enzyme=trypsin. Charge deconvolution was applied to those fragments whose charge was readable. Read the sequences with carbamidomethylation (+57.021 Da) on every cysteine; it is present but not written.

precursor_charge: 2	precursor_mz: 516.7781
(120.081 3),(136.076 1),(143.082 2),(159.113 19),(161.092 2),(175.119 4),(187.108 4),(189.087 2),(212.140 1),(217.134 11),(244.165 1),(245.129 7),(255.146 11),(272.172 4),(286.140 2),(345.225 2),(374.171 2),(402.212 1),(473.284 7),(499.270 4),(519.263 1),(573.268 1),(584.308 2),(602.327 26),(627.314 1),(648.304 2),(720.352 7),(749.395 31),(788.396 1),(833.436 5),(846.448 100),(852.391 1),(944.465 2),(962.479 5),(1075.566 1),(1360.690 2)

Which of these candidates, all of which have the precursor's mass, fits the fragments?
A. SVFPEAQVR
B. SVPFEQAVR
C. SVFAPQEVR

B; SVPFEQAVR.

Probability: 0.99
Fragment assignments: immonium F = 120.081, a2 = 159.113, y1 = 175.119, b2 = 187.108, internal PF-CO = 217.134, internal PF = 245.129, y3 = 345.225, internal PFE = 374.171, y4 = 473.284, internal PFEQA = 573.268, y5 = 602.327, y6 = 749.395, y7 = 846.448